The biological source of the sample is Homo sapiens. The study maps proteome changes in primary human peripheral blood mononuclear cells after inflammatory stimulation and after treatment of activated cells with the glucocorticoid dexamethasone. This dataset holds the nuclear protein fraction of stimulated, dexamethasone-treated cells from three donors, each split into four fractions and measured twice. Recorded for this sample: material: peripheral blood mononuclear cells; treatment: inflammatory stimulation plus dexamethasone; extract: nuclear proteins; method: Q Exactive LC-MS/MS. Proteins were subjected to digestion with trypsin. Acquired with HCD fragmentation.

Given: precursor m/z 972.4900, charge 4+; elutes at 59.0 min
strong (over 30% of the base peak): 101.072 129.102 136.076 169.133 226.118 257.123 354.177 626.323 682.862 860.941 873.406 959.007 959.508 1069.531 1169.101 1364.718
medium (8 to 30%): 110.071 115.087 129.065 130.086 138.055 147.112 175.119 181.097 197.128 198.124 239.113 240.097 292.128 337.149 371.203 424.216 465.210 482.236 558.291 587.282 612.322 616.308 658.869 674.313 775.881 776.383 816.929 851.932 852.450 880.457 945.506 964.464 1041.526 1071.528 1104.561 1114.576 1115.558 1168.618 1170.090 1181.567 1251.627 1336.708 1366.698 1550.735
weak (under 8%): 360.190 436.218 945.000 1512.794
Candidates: {"RPLEQQQPHHIPTSAPVYQQPQQQPVAQSYGGYK selected as M+1": "55%", "RPLEQQQPHHIPTSAPVYQQ(+0.98)PQQQPVAQSYGGYK": "30%"}
Taxon: Homo sapiens
Neutral mass: 3885.931 Da (M+1 peak)
Annotation (first sequence): 101.072 (imm(Q)); 110.071 (imm(H)); 129.102 (y1-H2O); 130.086 (y1-NH3); 136.076 (imm(Y)); 147.112 (y1); 169.133 (internal PV-CO); 175.119 (b3-H2O++); 197.128 (internal PV); 198.124 (internal QP-CO); 226.118 (internal QP); 257.123 (internal QQ); 292.128 (internal YQ); 354.177 (internal QQP); 360.190 (internal PVY); 424.216 (y4); 482.236 (internal QQQP); 587.282 (y5); 616.308 (internal PVYQQ); 626.323 (b10++); 674.313 (y6); 682.862 (b11++); 775.881 (y14++); 776.383 (y14++ iso1); 816.929 (b14-NH3++); 851.932 (b15-H2O++); 860.941 (b15++); 873.406 (y8); 880.457 (b7); 959.007 (b17++); 959.508 (b8-H2O); 1069.531 (y10); 1104.561 (b19++); 1114.576 (b9); 1251.627 (b10); 1364.718 (b11); 1550.735 (y14)